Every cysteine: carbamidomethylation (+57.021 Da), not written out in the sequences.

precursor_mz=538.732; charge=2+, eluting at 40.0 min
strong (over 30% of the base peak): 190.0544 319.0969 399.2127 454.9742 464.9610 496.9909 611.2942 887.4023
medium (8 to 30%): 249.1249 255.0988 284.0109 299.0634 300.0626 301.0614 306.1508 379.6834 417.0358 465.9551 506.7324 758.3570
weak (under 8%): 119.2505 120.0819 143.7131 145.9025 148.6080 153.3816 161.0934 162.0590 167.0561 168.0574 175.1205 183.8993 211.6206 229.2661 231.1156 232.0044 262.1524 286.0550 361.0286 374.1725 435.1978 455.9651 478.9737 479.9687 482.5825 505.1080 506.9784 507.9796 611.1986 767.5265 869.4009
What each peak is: 175.1205: y1, 262.1524: y2, 399.2127: y3, 611.2942: y5, 306.1508: y5^2, 758.3570: y6, 379.6834: y6^2, 887.4023: y7, 190.0544: b1, 319.0969: b2, 869.4009: y7-H2O, 435.1978: y7-H2O^2, 255.0988: b2-CH4SO, 162.0590: a1, 506.7324: precursor-CH4SO^2, 374.1725: EFP internal, 120.0819: imm. F
Putative peptide: [+42.0106]-M[+15.9949]EFPDHSR [near certain, 99%]
Modified residues: acetylation on the N-terminus and oxidation on M1
Formula: C45H65N13O16S
Monoisotopic mass: 1075.4393 Da
Intensity explained: 56%
From protein: Zinc finger and BTB domain-containing protein 18 (ZBTB18, Q99592)
Organism: Homo sapiens
Neutral mass: 1075.449 Da
Stretches of unproven order: P4-D5

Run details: Derived from Homo sapiens. Digest: trypsin. The technique used to fragment the peptides was HCD.